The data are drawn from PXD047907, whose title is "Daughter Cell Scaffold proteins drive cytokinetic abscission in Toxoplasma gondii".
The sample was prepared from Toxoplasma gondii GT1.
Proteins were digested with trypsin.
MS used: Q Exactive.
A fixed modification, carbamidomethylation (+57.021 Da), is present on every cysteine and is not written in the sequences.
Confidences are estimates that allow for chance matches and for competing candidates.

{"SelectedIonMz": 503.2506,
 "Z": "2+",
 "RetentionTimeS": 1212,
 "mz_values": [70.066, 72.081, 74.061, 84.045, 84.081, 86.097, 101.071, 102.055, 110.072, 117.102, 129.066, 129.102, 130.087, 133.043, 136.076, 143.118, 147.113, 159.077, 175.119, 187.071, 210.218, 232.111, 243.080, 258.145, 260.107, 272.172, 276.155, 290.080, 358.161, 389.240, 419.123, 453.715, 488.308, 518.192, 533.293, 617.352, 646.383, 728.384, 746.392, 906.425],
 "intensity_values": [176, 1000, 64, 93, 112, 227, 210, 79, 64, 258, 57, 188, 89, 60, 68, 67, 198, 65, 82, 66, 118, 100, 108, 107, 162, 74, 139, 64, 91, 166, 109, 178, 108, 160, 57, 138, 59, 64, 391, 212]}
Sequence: VCEEVIEK (confidence 99%)
Modified residues: only the fixed ones
Molecular formula: C42H72N10O16S
Monoisotopic mass: 1004.4848 Da
Error: +1.8 ppm
Intensity explained: 73%
Cleavages seen: 7 of 7
Observed mass: 1004.487 Da
Residues the ladder does not order: none
Fragment annotation:
m/z 72.081: V immonium
m/z 746.392: y6
m/z 86.097: L/I immonium
m/z 906.425: y7
m/z 147.113: y1
m/z 129.102: y1-H2O
m/z 453.715: y7 2+
m/z 389.240: y3
m/z 260.107: b2
m/z 518.192: b4
m/z 276.155: y2
m/z 617.352: y5
m/z 84.081: K-NH3 immonium
m/z 419.123: CEE internal
m/z 488.308: y4
m/z 258.145: y2-H2O
m/z 232.111: a2
m/z 84.045: E-H2O immonium
m/z 358.161: EEV internal
m/z 130.087: y1-NH3
m/z 102.055: E immonium
m/z 290.080: CE internal
m/z 728.384: y6-H2O
m/z 133.043: C(cam) immonium